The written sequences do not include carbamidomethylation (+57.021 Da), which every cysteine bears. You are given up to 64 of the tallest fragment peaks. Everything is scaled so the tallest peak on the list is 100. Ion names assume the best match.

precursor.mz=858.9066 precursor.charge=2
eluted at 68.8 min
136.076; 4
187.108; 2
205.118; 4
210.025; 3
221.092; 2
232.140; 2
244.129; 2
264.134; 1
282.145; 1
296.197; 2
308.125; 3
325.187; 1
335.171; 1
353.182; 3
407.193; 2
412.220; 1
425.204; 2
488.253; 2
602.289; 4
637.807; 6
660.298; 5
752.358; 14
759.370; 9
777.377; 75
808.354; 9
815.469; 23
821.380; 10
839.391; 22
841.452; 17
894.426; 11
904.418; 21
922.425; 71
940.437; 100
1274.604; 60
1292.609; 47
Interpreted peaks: y2 at 205.118 | y4 at 425.204 | y8 at 777.377 | b7 at 752.358 | b8 at 839.391 | b9 at 940.437 | b13 at 1292.609 | y2-H2O at 187.108 | y3-H2O at 244.129 | y4-H2O at 407.193 | y8-H2O at 759.370 | b3-H2O at 296.197 | b8-H2O at 821.380 | b9-H2O at 922.425 | b12-H2O++ at 602.289 | b13-H2O at 1274.604 | b13-H2O++ at 637.807 | int(YG) at 221.092 | int(PPS-H2O) at 264.134 | int(PPS) at 282.145 | int(YGS) at 308.125 | int(PPSA) at 353.182 | imm. Y at 136.076
First choice: LSLEGDHSTPPSAYGSV
Est. probability: 90%
Runners-up: nothing close
Calculated monoisotopic mass: 1715.8002 Da | Precursor error: -0.9 ppm | Share of listed intensity explained: 82% | Backbone bonds with an ion: 5 of 16 | Observed mass: 1715.799 Da | Order not fixed by the main ion series: L1-H7, P10-A13, Y14-G15, S16-V17

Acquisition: organism=Homo sapiens. Sample details: clinical group: ovarian cancer metastasis; extract: ECM enrichment, urea solubilization, trypsin digest. Proteolysis: trypsin. MS used: Q Exactive.